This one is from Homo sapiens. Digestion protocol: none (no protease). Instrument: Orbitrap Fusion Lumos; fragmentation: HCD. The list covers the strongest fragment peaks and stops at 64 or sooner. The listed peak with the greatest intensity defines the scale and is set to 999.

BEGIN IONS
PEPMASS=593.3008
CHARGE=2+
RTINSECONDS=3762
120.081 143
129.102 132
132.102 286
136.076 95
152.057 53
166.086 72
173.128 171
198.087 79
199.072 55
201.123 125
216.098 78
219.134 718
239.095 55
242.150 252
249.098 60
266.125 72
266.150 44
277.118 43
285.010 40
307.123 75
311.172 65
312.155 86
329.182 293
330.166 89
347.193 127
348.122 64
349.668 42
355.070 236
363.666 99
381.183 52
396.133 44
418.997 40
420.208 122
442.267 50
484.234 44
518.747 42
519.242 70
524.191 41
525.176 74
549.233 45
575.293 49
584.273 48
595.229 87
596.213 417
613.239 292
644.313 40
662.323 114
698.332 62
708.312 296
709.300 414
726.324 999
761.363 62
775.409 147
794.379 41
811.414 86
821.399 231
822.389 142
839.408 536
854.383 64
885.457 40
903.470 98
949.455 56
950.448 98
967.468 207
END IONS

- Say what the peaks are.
  132.102 (y_1); 219.134 (y_2); 347.193 (y_3); 266.125 (b_2); 613.239 (b_5); 307.123 (b_5++); 726.324 (b_6); 363.666 (b_6++); 839.408 (b_7); 420.208 (b_7++); 967.468 (b_8); 484.234 (b_8++); 201.123 (y_2-H2O); 329.182 (y_3-H2O); 330.166 (y_3-NH3); 442.267 (y_4-H2O); 249.098 (b_2-NH3); 396.133 (b_3-NH3); 524.191 (b_4-H2O); 525.176 (b_4-NH3); 595.229 (b_5-H2O); 596.213 (b_5-NH3); 662.323 (b_6-CH4SO); 708.312 (b_6-H2O); 709.300 (b_6-NH3); 775.409 (b_7-CH4SO); 821.399 (b_7-H2O); 822.389 (b_7-NH3); 903.470 (b_8-CH4SO); 949.455 (b_8-H2O); 950.448 (b_8-NH3); 518.747 (b_9-H2O++); 519.242 (b_9-NH3++); 698.332 (a_6); 811.414 (a_7); 198.087 (int. QS-H2O); 216.098 (int. QS); 242.150 (int. LQ); 348.122 (int. M[+15.9949]EA)

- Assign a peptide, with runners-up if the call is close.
  #1 QHM[+15.9949]EALLQSL	very strong, 99%

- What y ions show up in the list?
  y1, y2 and y3.